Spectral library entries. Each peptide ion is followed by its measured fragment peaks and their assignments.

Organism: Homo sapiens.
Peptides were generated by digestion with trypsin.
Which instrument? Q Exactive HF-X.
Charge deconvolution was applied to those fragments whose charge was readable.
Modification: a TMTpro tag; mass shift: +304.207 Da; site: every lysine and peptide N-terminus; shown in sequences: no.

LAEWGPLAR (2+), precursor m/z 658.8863
110.072 : 3.3
112.087 : 2.6 [imm. R-NH3]
114.067 : 1.6
115.087 : 1.8
116.071 : 2.3
155.082 : 2.5
157.109 : 1.0 [y1-H2O]
158.093 : 3.0 [y1-NH3]
159.092 : 4.8 [imm. W]
173.092 : 1.2
175.119 : 19.9 [y1]
183.149 : 4.1
186.124 : 2.2
211.144 : 2.6
229.130 : 3.8 [y2-NH3]
230.171 : 4.7
233.181 : 1.6
240.171 : 1.3
246.156 : 2.1 [y2]
268.166 : 2.6 [int GPL]
282.182 : 1.9 [int PLA]
299.208 : 1.5
305.214 : 5.4 [tag ion]
311.208 : 1.7
323.225 : 5.6
339.203 : 1.8 [int GPLA]
341.161 : 1.4 [int WGP]
390.304 : 3.6 [a1]
396.261 : 1.7
404.283 : 1.9
418.299 : 8.2 [b1]
426.250 : 1.1
431.244 : 1.5
439.266 : 5.4 [y4-NH3]
444.188 : 1.1 [int AEWG]
451.321 : 1.3
456.293 : 4.0 [y4]
487.321 : 1.1
489.337 : 4.8 [b2]
496.288 : 6.6 [y5-NH3]
505.331 : 2.3
513.315 : 5.6 [y5]
525.283 : 1.5
590.385 : 1.2 [a3]
605.335 : 1.1
618.337 : 1.1
618.379 : 11.6 [b3]
618.416 : 1.4
654.325 : 1.1
665.341 : 1.7
682.368 : 4.4 [y6-NH3]
699.394 : 26.1 [y6]
732.421 : 2.8
776.466 : 1.3 [a4]
804.460 : 4.3 [b4]
828.438 : 2.8 [y7]
843.468 : 1.1 [b5-H2O]
861.480 : 14.9 [b5]
899.474 : 10.0 [y8]
999.529 : 1.0
1012.558 : 3.0
1066.569 : 1.9
1069.579 : 2.4
1071.617 : 1.5 [b7]
1084.595 : 3.2
1087.605 : 4.1
1138.605 : 9.6
1144.623 : 16.3
1155.628 : 72.6
1160.644 : 100.0
1183.623 : 2.6
1186.633 : 8.8
1316.766 : 34.1 [parent]
Estimated confidence: high, 99%

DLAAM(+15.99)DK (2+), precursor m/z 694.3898
110.072 : 5.0
136.076 : 2.3
173.150 : 4.5
175.119 : 5.2
175.156 : 1.8
178.166 : 2.3
179.170 : 3.5
201.172 : 1.6
230.170 : 35.1
232.177 : 7.2
233.180 : 11.9
248.194 : 1.9
276.216 : 15.7
305.214 : 24.0 [tag ion]
309.214 : 1.3
322.241 : 2.3
323.225 : 5.9
348.257 : 15.2
362.273 : 2.5
376.288 : 5.1
388.288 : 10.6
392.247 : 9.1 [a1]
419.240 : 1.3
420.242 : 72.4 [b1]
434.296 : 1.3 [y1-NH3]
451.321 : 58.7 [y1]
475.321 : 2.2
476.352 : 2.2
488.248 : 2.0
494.265 : 1.8
505.332 : 11.8 [a2]
508.342 : 1.3
520.343 : 2.4
533.327 : 32.8 [b2]
559.284 : 2.3
562.294 : 1.4
565.304 : 2.2
566.348 : 19.4 [y2]
574.389 : 2.2
576.368 : 6.4 [a3]
604.364 : 47.2 [b3]
623.371 : 2.4
627.355 : 2.1
629.394 : 1.3
630.322 : 1.4
636.339 : 1.8
647.407 : 4.5 [a4]
650.388 : 2.1
653.387 : 1.8
663.427 : 1.5
675.401 : 40.3 [b4]
692.391 : 4.6
697.457 : 1.4
713.384 : 4.3 [y3]
720.422 : 23.7 [y4-CH4SO]
732.421 : 1.5
744.408 : 3.5
747.417 : 1.7
749.424 : 3.1
758.438 : 11.4 [b5-CH4SO]
775.461 : 2.7
784.421 : 4.8 [y4]
791.460 : 15.9 [y5-CH4SO]
801.442 : 1.9
818.467 : 1.6
819.454 : 15.9
822.435 : 2.1 [b5]
855.460 : 3.0 [y5]
864.450 : 1.7
873.465 : 31.5 [b6-CH4SO]
890.490 : 3.2
891.477 : 7.7
904.545 : 19.0 [y6-CH4SO]
930.465 : 2.1
934.481 : 2.6
937.464 : 4.8 [b6]
938.486 : 3.9
955.477 : 2.2
968.543 : 3.7 [y6]
1019.570 : 8.7
1083.565 : 1.5
1091.607 : 5.4
1094.616 : 7.4
1145.624 : 7.0
1150.639 : 9.2
1162.641 : 65.0
1168.658 : 100.0
1209.621 : 1.4
1211.621 : 4.0
1215.633 : 2.5
1217.633 : 1.3
1226.641 : 14.8
1232.657 : 18.7
1240.700 : 2.8
1251.757 : 5.5
1296.761 : 24.5
1323.778 : 98.4
1372.754 : 4.2
1387.782 : 21.8 [parent]
1919.974 : 1.7
Estimated confidence: high, 99%

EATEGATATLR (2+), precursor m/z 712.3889
112.087 : 1.7 [imm. R-NH3]
116.071 : 1.2
155.082 : 1.0
156.113 : 1.6
158.092 : 3.5 [y1-NH3]
173.092 : 1.3
175.119 : 20.8 [y1]
187.144 : 2.1
212.103 : 2.3
215.139 : 1.6
230.170 : 5.7
233.180 : 1.6
256.129 : 1.4
271.176 : 2.8 [y2-NH3]
288.203 : 2.2 [y2]
300.440 : 1.2
305.214 : 2.4 [tag ion]
341.146 : 1.1
372.224 : 2.2 [y3-NH3]
389.250 : 1.5 [y3]
396.707 : 3.2
406.263 : 2.5 [a1]
432.226 : 1.5
434.257 : 8.1 [b1]
443.261 : 1.1 [y4-NH3]
451.320 : 3.5
460.288 : 2.9 [y4]
473.744 : 2.5
482.750 : 1.7
495.220 : 1.1
505.295 : 3.8 [b2]
513.231 : 2.0
561.336 : 1.9 [y5]
588.334 : 1.2 [b3-H2O]
606.342 : 2.9 [b3]
632.373 : 1.3 [y6]
689.395 : 16.5 [y7]
690.381 : 2.9
703.384 : 3.1 [parent-H2O^2]
735.386 : 6.4 [b4]
763.393 : 1.3
792.405 : 4.9 [b5]
818.436 : 3.5 [y8]
835.451 : 1.0 [a6]
863.445 : 7.2 [b6]
919.485 : 4.6 [y9]
946.485 : 2.8 [b7-H2O]
964.494 : 2.5 [b7]
990.522 : 17.6 [y10]
1017.521 : 1.2 [b8-H2O]
1035.530 : 2.0 [b8]
1100.553 : 1.1
1118.562 : 5.6 [b9-H2O]
1136.577 : 1.6 [b9]
1191.600 : 4.1
1194.605 : 4.6
1206.609 : 1.6
1218.607 : 8.6
1222.620 : 8.8
1244.621 : 2.7
1245.609 : 10.1
1250.630 : 20.7
1262.634 : 86.6
1268.652 : 100.0
1290.630 : 4.1
1294.643 : 1.3
1296.648 : 4.9
1423.772 : 67.9 [parent]
Estimated confidence: high, 99%